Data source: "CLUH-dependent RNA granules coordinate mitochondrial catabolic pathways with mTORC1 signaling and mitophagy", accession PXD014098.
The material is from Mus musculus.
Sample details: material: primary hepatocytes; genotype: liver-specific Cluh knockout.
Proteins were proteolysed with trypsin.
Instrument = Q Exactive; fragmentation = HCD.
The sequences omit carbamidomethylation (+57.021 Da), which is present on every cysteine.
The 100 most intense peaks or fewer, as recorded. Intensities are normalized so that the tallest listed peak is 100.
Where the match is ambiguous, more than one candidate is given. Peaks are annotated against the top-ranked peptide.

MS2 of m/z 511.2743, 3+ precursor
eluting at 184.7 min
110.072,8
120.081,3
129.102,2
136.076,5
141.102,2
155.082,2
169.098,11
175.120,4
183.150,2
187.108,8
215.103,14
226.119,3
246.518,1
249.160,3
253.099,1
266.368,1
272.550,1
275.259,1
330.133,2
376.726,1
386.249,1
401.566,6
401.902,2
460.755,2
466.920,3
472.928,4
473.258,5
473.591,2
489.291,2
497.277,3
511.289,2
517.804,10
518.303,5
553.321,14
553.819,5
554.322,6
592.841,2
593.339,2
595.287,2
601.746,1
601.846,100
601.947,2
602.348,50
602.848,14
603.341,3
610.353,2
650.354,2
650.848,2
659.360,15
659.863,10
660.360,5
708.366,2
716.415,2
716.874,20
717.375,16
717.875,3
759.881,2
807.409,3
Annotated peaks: 175.12 y1+ +R, 489.29 y8++, 517.80 y9++ +G, 553.32 y10++ +A, 601.85 y11++ +P, 401.57 y11+++, 659.36 y12++ +D, 716.87 y13++ +D, 215.10 b2+ +VD, 330.13 b3+ +D, 603.34 y5-NH3+, 650.35 y12-H2O++, 650.85 y12-NH3++, 708.37 y13-NH3++, 187.11 a2+, 141.10 int PA-CO, 169.10 int PA, 226.12 int PAG, 120.08 imm F, 401.90 y11+++ 13C, 518.30 y9++ 13C, 553.82 y10++ 13C, 554.32 y10++ 13C2, 602.35 y11++ 13C, 602.85 y11++ 13C2, 659.86 y12++ 13C, 660.36 y12++ 13C2, 717.38 y13++ 13C, 717.88 y13++ 13C2
Plausible peptides:
  VDDPAGMLLAAFRR: 99%
Modified residues: none
Calculated monoisotopic mass: 1530.7977 Da
Bonds covered: 7 of 13
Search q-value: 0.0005
Protein: Tapasin (Tapbp, Q9R233)
Location: 71-84
Protein's organism: Mus musculus
Precursor neutral mass: 1530.801 Da